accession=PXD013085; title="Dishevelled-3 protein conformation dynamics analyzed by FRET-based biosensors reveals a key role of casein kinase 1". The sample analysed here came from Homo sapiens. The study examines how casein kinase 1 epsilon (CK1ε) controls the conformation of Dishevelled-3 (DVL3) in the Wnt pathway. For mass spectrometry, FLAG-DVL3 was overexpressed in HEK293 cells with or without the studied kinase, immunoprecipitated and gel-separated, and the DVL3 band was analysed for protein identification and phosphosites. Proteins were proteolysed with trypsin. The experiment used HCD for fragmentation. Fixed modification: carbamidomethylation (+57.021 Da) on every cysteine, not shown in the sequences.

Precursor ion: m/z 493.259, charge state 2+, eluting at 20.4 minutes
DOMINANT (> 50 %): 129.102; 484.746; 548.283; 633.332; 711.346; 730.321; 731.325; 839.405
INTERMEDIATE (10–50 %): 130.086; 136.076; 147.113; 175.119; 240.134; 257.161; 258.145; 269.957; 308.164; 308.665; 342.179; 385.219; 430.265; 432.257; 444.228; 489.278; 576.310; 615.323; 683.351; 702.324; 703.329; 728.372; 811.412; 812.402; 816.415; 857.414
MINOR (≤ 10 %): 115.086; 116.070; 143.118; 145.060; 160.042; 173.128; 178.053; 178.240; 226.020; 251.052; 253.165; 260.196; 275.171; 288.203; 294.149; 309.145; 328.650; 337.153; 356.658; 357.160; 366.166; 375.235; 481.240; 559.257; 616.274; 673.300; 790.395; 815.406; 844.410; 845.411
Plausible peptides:
#1 IRDYYQK 0.90
Mods: none
Formula: C45H68N12O13
Calculated mass: 984.5029 Da
Bonds covered: 4 of 6
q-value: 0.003
Protein: Slit homolog 2 protein (SLIT2, O94813)
Location: 1458-1464
Species: Homo sapiens
Residues whose order the peaks leave open: I1-D3
Annotated peaks: 711.346: b5 | 129.102: y1-18 | 839.405: b6 | 548.283: b4 | 484.746: prec-17(2+) | 147.113: y1 | 683.351: a5 | 136.076: imm(Y) | 130.086: y1-17 | 258.145: y2-17 | 811.412: a6 | 385.219: b3 | 257.161: y2-18 | 275.171: y2 | 253.165: b2-17